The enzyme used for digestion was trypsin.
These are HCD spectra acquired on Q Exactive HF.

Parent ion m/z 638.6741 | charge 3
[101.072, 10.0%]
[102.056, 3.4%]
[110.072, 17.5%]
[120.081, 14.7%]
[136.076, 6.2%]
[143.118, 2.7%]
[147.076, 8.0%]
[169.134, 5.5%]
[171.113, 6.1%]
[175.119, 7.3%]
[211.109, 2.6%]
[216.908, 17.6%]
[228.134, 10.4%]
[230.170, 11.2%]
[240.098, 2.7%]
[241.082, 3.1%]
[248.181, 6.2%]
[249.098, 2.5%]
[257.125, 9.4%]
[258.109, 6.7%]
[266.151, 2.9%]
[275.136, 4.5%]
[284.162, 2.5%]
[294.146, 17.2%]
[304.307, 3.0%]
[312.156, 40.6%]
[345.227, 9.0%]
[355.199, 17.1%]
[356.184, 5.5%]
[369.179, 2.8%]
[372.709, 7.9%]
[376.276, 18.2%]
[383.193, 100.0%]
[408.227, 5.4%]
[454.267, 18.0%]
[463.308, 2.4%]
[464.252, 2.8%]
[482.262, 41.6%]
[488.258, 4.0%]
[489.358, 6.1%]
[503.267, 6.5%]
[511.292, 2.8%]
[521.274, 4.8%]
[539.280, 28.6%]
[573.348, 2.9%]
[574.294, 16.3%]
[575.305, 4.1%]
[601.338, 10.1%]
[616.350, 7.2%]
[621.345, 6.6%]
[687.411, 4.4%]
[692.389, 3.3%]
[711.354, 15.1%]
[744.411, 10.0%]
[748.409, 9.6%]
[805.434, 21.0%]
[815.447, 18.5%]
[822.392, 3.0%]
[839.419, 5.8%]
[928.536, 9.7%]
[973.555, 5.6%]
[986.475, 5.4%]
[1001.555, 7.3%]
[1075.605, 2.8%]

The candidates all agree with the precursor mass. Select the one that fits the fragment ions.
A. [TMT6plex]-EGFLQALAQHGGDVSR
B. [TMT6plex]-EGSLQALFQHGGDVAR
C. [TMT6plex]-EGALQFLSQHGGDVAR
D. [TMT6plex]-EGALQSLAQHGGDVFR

B
The b and y ions that match come to 1 for A, 13 for B, 7 for C and 4 for D.

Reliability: 99%
Matched peaks: [(101.07, "immonium Q"), (102.06, "immonium E"), (110.07, "immonium H"), (120.08, "immonium F"), (175.12, "y1"), (230.17, "intact tag"), (345.23, "y3"), (356.18, "y7²⁺"), (503.27, "b3"), (574.29, "y6"), (616.35, "b4"), (711.35, "y7"), (744.41, "b5"), (815.45, "b6"), (822.39, "y8-NH3"), (839.42, "y8"), (928.54, "b7"), (986.48, "y9"), (1075.61, "b8")]